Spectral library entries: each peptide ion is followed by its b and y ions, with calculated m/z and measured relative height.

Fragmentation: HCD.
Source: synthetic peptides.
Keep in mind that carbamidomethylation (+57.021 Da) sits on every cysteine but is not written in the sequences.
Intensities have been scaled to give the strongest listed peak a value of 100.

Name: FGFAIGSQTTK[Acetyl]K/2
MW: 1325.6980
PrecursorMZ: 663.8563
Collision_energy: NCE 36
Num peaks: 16
147.113 6 y1
205.097 42 b2
317.218 40 y2
352.166 69 b3
396.217 2 y7 2+
418.266 27 y3
423.203 22 b4
452.759 2 y8 2+
519.314 26 y4
647.372 6 y5
734.404 18 y6
791.426 100 y7
904.510 43 y8
975.547 26 y9
1122.615 3 y10
1179.637 5 y11

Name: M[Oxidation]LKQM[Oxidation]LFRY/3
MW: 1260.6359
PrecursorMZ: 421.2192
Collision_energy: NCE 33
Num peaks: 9
182.081 12 y1
338.182 18 y2
485.251 100 y3
501.266 22 y7 2+
517.280 10 b4
557.807 3 y8 2+
598.335 43 y4
745.370 14 y5
873.429 10 y6

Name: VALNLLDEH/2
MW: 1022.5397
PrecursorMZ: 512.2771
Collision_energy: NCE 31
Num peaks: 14
156.077 48 y1
171.113 100 b2
284.197 15 b3
285.119 39 y2
370.682 2 y6 2+
398.240 12 b4
400.146 61 y3
427.224 8 y7 2+
511.324 5 b5
513.230 72 y4
626.314 53 y5
740.357 77 y6
853.441 60 y7
924.479 34 y8

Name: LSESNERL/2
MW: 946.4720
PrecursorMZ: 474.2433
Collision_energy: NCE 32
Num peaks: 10
132.102 2 y1
201.123 14 b2
288.203 7 y2
408.696 1 b7 2+
417.246 4 y3
531.289 9 y4
618.321 42 y5
747.363 61 y6
816.385 10 b7
834.395 100 y7

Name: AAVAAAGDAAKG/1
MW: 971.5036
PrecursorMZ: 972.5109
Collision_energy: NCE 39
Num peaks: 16
143.081 33 b2
204.134 36 y2
242.150 100 b3
275.171 14 y3
313.187 67 b4
346.208 13 y4
384.224 35 b5
455.261 8 b6
461.235 5 y5
512.283 2 b7
518.257 9 y6
589.294 8 y7
627.310 7 b8
660.331 4 y8
698.347 2 b9
731.368 2 y9

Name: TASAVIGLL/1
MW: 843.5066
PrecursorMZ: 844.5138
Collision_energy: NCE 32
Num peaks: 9
173.092 18 b2
245.186 10 y2
260.124 16 b3
331.161 77 b4
415.292 20 y4
430.230 100 b5
543.314 14 b6
600.335 27 b7
713.419 10 b8

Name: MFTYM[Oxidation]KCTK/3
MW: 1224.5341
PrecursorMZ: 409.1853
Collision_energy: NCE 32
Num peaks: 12
147.113 70 y1
248.160 29 y2
279.116 13 b2
342.164 14 y5 2+
408.191 100 y3
423.696 62 y6 2+
474.220 88 y7 2+
536.286 89 y4
547.754 36 y8 2+
683.321 70 y5
846.385 50 y6
947.432 20 y7